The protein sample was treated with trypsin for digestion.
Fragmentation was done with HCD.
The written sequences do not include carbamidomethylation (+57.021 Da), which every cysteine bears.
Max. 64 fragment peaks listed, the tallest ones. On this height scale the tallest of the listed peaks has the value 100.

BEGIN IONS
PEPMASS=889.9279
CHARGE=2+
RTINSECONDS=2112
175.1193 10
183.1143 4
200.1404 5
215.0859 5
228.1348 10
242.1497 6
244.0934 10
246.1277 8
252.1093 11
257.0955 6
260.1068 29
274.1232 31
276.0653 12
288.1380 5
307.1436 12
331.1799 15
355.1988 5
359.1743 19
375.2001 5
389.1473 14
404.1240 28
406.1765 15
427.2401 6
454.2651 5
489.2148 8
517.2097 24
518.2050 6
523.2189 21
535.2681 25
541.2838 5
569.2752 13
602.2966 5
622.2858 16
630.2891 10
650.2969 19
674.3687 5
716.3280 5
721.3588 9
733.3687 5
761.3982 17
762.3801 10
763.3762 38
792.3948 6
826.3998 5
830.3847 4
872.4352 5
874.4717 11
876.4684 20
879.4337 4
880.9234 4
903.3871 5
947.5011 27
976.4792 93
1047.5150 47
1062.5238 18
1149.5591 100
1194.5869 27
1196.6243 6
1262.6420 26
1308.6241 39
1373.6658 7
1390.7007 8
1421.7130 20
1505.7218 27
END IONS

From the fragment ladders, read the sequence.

The neutral mass calculated from the precursor m/z 889.9279 and charge 2+ is 1777.841 Da.

The y series is read from the C-terminus and starts from water plus a proton (19.018):
y1 175.1193: +156.1015 = R
y ion 535.2681: +360.1488 = a gap (residues unknown)
y ion 650.2969: +115.0288 = D
y ion 763.3762: +113.0793 = L/I
y ion 876.4684: +113.0922 = L/I
y ion 947.5011: +71.0327 = A
y ion 1062.5238: +115.0227 = D
y ion 1149.5591: +87.0353 = S
y ion 1262.6420: +113.0829 = L/I
y ion 1390.7007: +128.0587 = Q
y ion 1505.7218: +115.0211 = D
Intact peptide (MH+) less the final y ion: 273.13 = tentatively C(+57.02) + L/I, or S + W, order unknown

The b series is read from the N-terminus and starts from a proton (1.007):
b2 274.1232: +273.1159 = tentatively C(+57.02) + L/I, or S + W, order unknown
b3 389.1473: +115.0241 = D
b4 517.2097: +128.0624 = Q
b5 630.2891: +113.0794 = L/I
b ion 903.3871: +273.0980 = tentatively C(+57.02) + L/I, or S + W, order unknown

Combined: {273.1159}DQLSDALLD{360.1488}R. These steps give only the mass of each gap. L = Leu or Ile.

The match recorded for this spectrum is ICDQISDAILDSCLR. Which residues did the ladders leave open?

The gap of 273.1159 is IC[Carbamidomethyl], calculated 273.115.
The gap of 360.1488 is SC[Carbamidomethyl]L, calculated 360.147.
Its calculated mass is 1777.834 Da, and the precursor gives 1777.841.

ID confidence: 0.99
Assignments: 175.1193 (y1); 242.1497 (int QI); 244.0934 (int DQ); 246.1277 (a2); 274.1232 (b2); 276.0653 (int CD); 389.1473 (b3); 404.1240 (int CDQ); 489.2148 (a4); 517.2097 (b4); 535.2681 (y4); 602.2966 (a5); 630.2891 (b5); 650.2969 (y5); 763.3762 (y6); 876.4684 (y7); 880.9234 (p-H2O 2+); 903.3871 (b8); 947.5011 (y8); 1062.5238 (y9); 1149.5591 (y10); 1262.6420 (y11); 1373.6658 (y12-NH3); 1390.7007 (y12); 1505.7218 (y13)
Probable second peptide in the scan: AGMVLNFAPSAVVSECK (2+), giving 260.1068 (b3); 307.1436 (y2); 359.1743 (b4); 523.2189 (y4); 622.2858 (y5); 721.3588 (y6); 733.3687 (b7); 792.3948 (y7); 976.4792 (y9); 1047.5150 (y10); 1194.5869 (y11); 1308.6241 (y12); 1421.7130 (y13)